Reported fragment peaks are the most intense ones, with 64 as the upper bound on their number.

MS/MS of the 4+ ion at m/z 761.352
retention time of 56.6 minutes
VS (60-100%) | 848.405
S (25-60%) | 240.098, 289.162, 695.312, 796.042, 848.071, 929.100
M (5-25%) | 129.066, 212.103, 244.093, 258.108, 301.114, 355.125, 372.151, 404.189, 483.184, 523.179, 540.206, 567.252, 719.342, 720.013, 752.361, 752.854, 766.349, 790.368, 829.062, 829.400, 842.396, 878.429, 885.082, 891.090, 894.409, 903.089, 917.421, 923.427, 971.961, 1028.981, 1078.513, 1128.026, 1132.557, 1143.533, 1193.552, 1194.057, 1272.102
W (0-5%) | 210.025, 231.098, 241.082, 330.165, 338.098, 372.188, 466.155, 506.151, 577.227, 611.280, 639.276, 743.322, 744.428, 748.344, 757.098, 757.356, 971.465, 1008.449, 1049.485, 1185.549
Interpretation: EQDQGVTEVDWDKKQTFNQAQYDNR
Confidence in the match: 0.99
Not ruled out: none
Formula: C129H192N38O48
Calculated mass: 3041.3751 Da
Cleavages seen: 15 of 24
Stretches of unproven order: E1-Q2, D3-Q4, T7-E8, D12-F17, N24-R25
Fragment matches: 848.41 = y21(3+)+i, 848.07 = y21(3+), 796.04 = y19(3+), 240.10 = b2-H2O, 929.10 = y23(3+), 289.16 = y2, 695.31 = y5, 355.13 = b3-H2O, 829.40 = y20(3+)+i, 766.35 = y6, 540.21 = b5-H2O, 1194.06 = y19(2+)+i, 372.15 = int QDQ, 567.25 = y4, 1028.98 = y16(2+), 244.09 = int QD, 971.96 = y15(2+)+i, 1193.55 = y19(2+), 829.06 = y20(3+), 483.18 = b4-H2O, 301.11 = int DQG, 258.11 = b2, 1078.51 = y17(2+), 878.43 = y14(2+), 719.34 = y17(3+), 894.41 = y7, 404.19 = y3, 971.47 = y15(2+), 757.36 = precursor-NH3(4+)+i, 241.08 = b2-NH3, 639.28 = b6-H2O, 231.10 = int TE, 757.10 = precursor-NH3(4+), 1008.45 = y8, 748.34 = y6-H2O, 330.17 = int VTE

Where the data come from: The origin of the sample is Dehalococcoides mccartyi CBDB1. The study examines how the proteome and the lysine acetylome of the organohalide-respiring bacterium Dehalococcoides mccartyi strain CBDB1 change across growth phases when it grows on 1,2,3-trichlorobenzene. Triplicate cultures were harvested in exponential and stationary phase. A second experiment also covered the inoculum and a control culture without electron acceptor, alongside transcript quantification of reductive dehalogenase genes. Sample conditions: strain: CBDB1; material: cells; medium: carbonate-buffered synthetic medium with acetate, hydrogen and 1,2,3-trichlorobenzene. Digestion protease: trypsin.